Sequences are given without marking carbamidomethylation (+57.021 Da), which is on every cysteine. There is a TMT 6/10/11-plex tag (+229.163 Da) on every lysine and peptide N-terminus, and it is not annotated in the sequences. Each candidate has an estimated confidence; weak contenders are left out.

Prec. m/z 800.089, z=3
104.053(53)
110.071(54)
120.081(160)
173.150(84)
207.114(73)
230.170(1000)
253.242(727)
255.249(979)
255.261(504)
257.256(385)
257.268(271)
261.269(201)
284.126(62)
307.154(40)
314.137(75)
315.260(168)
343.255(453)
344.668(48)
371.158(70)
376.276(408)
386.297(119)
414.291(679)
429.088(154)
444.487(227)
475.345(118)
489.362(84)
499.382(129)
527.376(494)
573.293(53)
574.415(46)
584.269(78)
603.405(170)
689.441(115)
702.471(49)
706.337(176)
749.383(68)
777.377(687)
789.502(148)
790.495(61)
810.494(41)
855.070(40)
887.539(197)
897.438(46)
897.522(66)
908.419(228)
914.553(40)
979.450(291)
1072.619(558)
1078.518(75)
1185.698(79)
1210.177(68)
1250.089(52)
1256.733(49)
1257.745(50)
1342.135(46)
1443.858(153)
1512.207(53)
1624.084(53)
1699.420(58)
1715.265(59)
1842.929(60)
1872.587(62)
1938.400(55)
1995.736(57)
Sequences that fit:
- GCTTGAMAVSFAQPTDVVK [99%]
Elemental formula: C98[13C]8H174N24[15N]2O32S2
Calculated monoisotopic mass: 2397.2438 Da
Explained intensity: 31%
Source protein: Dicarboxylate carrier UCP2 (A0A3Q2DR56)
Organism: Cyprinodon variegatus
Precursor neutral mass: 2397.245 Da
Termini: one end was not made by the enzyme
Stretches of unproven order: G1-G5, S10-Q13
Annotated peaks:
230.170  intact tag
777.377  b6
376.276  y1
979.450  b8
908.419  b7
887.539  y6
706.337  b5
120.081  immonium F
475.345  y2
689.441  y4
314.137  internal PTD
1078.518  b9
749.383  a6
790.495  y5
104.053  immonium M
574.415  y3

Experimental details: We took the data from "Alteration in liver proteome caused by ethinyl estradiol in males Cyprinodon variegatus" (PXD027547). Taxonomy: Cyprinodon variegatus. The sample: run type: fraction series; material: liver; sex: male; TMT mix: 5 ethinyl estradiol 100 ng/L pools and 5 solvent control (DMSO) pools; time: 7 days exposure. The protease used was trypsin. Spectra from LTQ Orbitrap Elite.